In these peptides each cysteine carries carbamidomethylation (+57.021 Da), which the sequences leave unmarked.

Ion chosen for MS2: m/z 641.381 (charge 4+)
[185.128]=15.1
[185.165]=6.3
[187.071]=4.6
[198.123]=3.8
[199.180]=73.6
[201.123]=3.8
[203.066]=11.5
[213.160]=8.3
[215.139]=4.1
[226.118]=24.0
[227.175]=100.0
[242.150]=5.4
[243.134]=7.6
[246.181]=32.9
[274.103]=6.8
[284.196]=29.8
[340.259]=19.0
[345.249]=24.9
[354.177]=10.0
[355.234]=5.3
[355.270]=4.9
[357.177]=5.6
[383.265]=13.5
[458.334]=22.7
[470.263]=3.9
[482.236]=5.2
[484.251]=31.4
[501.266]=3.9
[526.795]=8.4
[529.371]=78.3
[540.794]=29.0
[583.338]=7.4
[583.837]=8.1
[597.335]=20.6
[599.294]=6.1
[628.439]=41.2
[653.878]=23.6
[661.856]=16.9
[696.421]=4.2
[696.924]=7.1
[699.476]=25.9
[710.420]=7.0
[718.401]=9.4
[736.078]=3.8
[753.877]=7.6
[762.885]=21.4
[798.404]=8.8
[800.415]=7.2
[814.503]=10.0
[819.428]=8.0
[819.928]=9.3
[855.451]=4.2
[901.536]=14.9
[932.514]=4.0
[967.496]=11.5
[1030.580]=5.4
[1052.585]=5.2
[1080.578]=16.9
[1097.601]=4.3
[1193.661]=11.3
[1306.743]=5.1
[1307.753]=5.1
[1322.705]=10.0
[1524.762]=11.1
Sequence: LILPQQQTIRDILESDAVAIVVK
Assignment confidence: very high
Calculated mass: 2561.4792 Da | Source protein: Small GTP-binding protein (Cthe_0042, A3DBF4) | Position in protein: 199-221 | Stretches of unproven order: P4-D11, V22-K23
Assigned peaks: 227.175 = b2, 529.371 = y5, 199.180 = a2, 628.439 = y6, 246.181 = y2, 284.196 = internal-VAI, 699.476 = y7, 345.249 = y3, 226.118 = internal-PQ, 653.878 = b11^2+, 458.334 = y4, 340.259 = b3, 185.128 = internal-AI, 901.536 = y9, 383.265 = internal-VAIV, 203.066 = internal-SD, 354.177 = internal-PQQ, 814.503 = y8, 213.160 = internal-IV, 243.134 = internal-LE, 710.420 = b12^2+, 274.103 = internal-SDA, 185.165 = internal-IV-CO, 357.177 = internal-DAVA, 1030.580 = y10, 242.150 = internal-AVA, 355.234 = internal-AVAI, 482.236 = internal-PQQQ, 1307.753 = b11 isotope, 1306.743 = b11, 187.071 = internal-DA, 215.139 = internal-TI, 932.514 = b16^2+, 198.123 = internal-PQ-CO

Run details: The sample: organism: SEM1b microbial consortium (Ruminiclostridium thermocellum, Coprothermobacter proteolyticus, Methanothermobacter thermautotrophicus and others); material: cells from culture; medium: spruce cellulose medium; time: 23 h. Enzyme used for proteolysis: trypsin. The instrument was Q Exactive, and the fragmentation method was HCD.